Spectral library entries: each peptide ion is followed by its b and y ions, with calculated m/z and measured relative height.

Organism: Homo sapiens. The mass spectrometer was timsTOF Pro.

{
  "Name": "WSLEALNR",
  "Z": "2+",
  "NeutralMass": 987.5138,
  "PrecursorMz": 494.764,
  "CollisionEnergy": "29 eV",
  "peaks": [[602.326,100,"y_5"],[802.442,72,"y_7"],[402.246,42,"y_3"],[473.283,28,"y_4"],[715.410,18,"y_6"],[274.119,5,"b_2"]]
}

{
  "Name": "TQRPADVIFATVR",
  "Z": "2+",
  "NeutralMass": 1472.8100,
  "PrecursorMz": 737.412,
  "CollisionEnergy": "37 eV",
  "peaks": [[669.331,100,"b_6"],[386.215,94,"b_3"],[593.341,68,"y_5"],[1099.589,66,"b_10"],[768.400,63,"b_7"],[805.493,61,"y_7"],[274.187,57,"y_2"],[1299.706,55,"b_12"],[1088.610,51,"y_10"],[706.425,37,"y_6"],[991.557,37,"y_9"],[881.484,7,"b_8"]]
}

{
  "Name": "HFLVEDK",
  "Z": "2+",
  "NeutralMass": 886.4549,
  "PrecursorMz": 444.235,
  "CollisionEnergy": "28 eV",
  "peaks": [[391.182,100,"y_3"],[262.140,88,"y_2"],[626.330,82,"b_5"],[285.135,81,"b_2"],[750.403,73,"y_6"],[603.335,69,"y_5"],[497.287,67,"b_4"],[741.357,65,"b_6"],[490.251,57,"y_4"],[398.219,51,"b_3"]]
}

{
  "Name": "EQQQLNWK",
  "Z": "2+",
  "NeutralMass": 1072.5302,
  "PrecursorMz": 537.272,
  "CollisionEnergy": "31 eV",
  "peaks": [[560.319,100,"y_4"],[514.226,88,"b_4"],[333.192,84,"y_2"],[816.436,72,"y_6"],[447.235,61,"y_3"],[688.378,35,"y_5"]]
}

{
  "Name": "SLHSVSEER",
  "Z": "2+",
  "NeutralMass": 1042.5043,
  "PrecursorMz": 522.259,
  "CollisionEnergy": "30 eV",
  "peaks": [[706.337,100,"y_6"],[843.396,88,"y_7"],[520.236,82,"y_4"],[524.283,73,"b_5"],[338.182,63,"b_3"],[619.305,61,"y_5"]]
}

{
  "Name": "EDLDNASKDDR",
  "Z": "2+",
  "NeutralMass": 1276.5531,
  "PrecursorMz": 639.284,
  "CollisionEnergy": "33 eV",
  "peaks": [[587.231,100,"b_5"],[691.337,100,"y_6"],[620.300,98,"y_5"],[920.407,94,"y_8"],[988.422,48,"b_9"],[805.380,46,"y_7"]]
}

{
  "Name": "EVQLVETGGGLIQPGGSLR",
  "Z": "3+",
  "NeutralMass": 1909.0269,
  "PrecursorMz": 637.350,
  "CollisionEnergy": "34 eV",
  "peaks": [[671.360,100,"y_14^2"],[720.894,73,"y_15^2"],[606.838,73,"y_13^2"],[777.436,42,"y_16^2"],[470.261,30,"b_4"],[586.331,26,"y_6"],[556.315,22,"y_12^2"],[569.329,16,"b_5"],[841.465,15,"y_17^2"],[1324.711,14,"b_13"],[357.177,13,"b_3"],[1196.652,13,"b_12"],[714.389,12,"y_7"],[827.473,11,"y_8"],[940.557,10,"y_9"],[489.278,6,"y_5"]]
}

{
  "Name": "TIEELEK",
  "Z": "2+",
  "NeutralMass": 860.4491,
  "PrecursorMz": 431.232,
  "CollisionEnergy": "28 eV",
  "peaks": [[389.239,100,"y_3"],[276.155,92,"y_2"],[647.325,87,"y_5"],[518.282,65,"y_4"],[715.351,39,"b_6"],[586.308,34,"b_5"],[760.409,33,"y_6"]]
}

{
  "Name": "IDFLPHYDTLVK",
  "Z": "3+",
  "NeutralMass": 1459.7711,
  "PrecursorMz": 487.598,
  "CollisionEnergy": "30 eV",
  "peaks": [[972.515,100,"y_8"],[738.403,85,"y_6"],[376.187,84,"b_3"],[1102.520,75,"b_9"],[875.462,52,"y_7"]]
}

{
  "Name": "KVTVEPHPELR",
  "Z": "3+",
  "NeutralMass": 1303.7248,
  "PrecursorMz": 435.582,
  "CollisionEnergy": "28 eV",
  "peaks": [[514.298,100,"y_4"],[748.410,51,"y_6"],[288.203,38,"y_2"],[539.288,35,"y_9^2"],[417.246,34,"y_3"],[374.709,33,"y_6^2"],[509.272,29,"b_9^2"],[877.453,27,"y_7"],[651.357,26,"y_5"],[654.382,26,"b_6"],[557.329,20,"b_5"],[1077.569,20,"y_9"],[976.521,19,"y_8"]]
}

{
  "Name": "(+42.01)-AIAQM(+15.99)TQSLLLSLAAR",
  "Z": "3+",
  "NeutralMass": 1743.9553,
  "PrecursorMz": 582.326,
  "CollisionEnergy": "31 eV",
  "peaks": [[517.309,100,"y_5"],[1071.652,89,"y_10"],[630.393,79,"y_6"],[943.594,78,"y_9"],[536.330,73,"y_10^2"],[802.376,57,"b_7"],[674.318,50,"b_6"],[1002.492,32,"b_9"],[889.408,25,"b_8"]]
}

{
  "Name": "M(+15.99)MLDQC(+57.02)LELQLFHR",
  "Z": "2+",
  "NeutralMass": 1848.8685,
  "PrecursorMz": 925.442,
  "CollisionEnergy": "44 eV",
  "peaks": [[279.083,100,"b_2"],[507.194,92,"b_4"],[635.253,90,"b_5"],[312.178,88,"y_2"],[459.246,86,"y_3"],[1675.764,70,"b_13"],[813.473,63,"y_6"],[942.516,59,"y_7"],[572.330,58,"y_4"],[392.167,46,"b_3"],[700.389,46,"y_5"],[795.283,43,"b_6"],[1055.600,26,"y_8"],[1215.630,21,"y_9"],[1343.689,18,"y_10"],[1458.716,15,"y_11"]]
}